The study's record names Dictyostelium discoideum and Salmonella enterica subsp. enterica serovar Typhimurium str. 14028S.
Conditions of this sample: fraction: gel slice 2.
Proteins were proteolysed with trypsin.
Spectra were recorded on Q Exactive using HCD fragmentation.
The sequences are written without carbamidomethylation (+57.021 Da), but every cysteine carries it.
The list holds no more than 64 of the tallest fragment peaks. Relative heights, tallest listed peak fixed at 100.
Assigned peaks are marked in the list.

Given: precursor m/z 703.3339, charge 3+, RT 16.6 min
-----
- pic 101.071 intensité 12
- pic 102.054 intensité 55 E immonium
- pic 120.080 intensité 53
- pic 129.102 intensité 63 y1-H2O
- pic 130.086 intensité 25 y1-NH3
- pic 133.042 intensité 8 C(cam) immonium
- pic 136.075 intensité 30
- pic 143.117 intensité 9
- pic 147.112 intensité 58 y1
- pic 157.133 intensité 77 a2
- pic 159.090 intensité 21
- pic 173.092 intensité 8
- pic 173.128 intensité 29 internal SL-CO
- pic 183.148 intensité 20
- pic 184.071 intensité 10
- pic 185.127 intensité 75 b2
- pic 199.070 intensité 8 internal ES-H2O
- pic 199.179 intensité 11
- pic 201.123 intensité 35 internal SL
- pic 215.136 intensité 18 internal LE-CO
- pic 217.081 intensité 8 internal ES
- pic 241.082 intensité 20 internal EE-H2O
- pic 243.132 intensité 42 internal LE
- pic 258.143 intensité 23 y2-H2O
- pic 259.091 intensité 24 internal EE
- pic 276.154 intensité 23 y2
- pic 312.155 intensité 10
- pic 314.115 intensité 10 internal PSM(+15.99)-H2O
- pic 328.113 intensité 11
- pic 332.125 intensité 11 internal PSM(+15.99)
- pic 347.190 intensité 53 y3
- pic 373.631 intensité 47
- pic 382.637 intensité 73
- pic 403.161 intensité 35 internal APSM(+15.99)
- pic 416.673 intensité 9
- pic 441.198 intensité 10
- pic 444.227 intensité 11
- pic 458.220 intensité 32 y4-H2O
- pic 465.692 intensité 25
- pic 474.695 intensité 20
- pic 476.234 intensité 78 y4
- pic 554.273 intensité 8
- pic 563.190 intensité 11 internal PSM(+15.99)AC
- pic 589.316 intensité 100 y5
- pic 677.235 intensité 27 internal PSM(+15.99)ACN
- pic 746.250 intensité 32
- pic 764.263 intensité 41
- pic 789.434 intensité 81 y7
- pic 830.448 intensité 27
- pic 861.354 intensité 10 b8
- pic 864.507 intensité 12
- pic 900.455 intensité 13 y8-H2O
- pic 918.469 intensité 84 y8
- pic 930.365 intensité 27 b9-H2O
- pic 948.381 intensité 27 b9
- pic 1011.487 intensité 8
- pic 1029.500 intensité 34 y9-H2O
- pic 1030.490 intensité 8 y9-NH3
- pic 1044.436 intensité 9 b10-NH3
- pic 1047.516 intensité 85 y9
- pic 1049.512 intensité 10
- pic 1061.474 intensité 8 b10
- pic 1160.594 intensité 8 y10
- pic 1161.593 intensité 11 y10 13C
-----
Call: IAPSM(+15.99)ACNSLEESLIEAEK (prob. 99%)
Modifications: oxidation on M5 | Monoisotopic mass: 2106.9813 Da | Precursor mass error: -0.7 ppm | Matched intensity: 72% | Bond coverage: 11 of 18 | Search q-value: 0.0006 | Source protein: Multifunctional protein pyr1-3 (pyr1-3, P20054) | Protein's organism: Dictyostelium discoideum | Measured neutral mass: 2106.980 Da | Order taken from the database: I1-A2, P3-N8, S13-L14